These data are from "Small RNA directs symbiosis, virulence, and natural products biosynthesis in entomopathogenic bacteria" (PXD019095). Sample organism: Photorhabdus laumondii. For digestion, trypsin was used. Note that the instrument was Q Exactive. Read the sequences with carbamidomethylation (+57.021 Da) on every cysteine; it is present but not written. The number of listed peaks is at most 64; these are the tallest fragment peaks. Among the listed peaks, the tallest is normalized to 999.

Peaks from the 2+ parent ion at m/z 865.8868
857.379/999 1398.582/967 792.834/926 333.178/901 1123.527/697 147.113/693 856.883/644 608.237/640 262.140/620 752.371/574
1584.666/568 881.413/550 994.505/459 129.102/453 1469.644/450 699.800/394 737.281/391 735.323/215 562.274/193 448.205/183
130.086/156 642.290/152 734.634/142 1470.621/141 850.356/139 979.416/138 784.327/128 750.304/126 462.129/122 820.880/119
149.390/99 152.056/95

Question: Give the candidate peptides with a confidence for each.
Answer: LTHREDEIECN(+0.98)ADK 0.99

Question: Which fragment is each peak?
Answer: y1-H2O (129.102), y1-NH3 (130.086), y1 (147.113), y2 (262.140), y3 (333.178), y4 (448.205), int CN(+0.98)AD (462.129), b9^2 (562.274), y5 (608.237), b10^2 (642.290), b11^2 (699.800), b12^2 (735.323), y6 (737.281), y12-NH3^2 (750.304), b6 (752.371), b13-NH3^2 (784.327), b13^2 (792.834), y7 (850.356), precursor-H2O^2 (856.883), precursor-NH3^2 (857.379), b7 (881.413), y8 (979.416), b8 (994.505), b12 (1469.644), b13 (1584.666)

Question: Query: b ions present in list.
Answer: b6, b7, b8, b9, b10, b11, b12 and b13.

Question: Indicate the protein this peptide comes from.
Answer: Alkylphosphonate utilization protein (GPY51_00735, A0A6L9JHK0), residues 45 to 58.

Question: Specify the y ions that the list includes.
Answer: y1, y2, y3, y4, y5, y6, y7 and y8.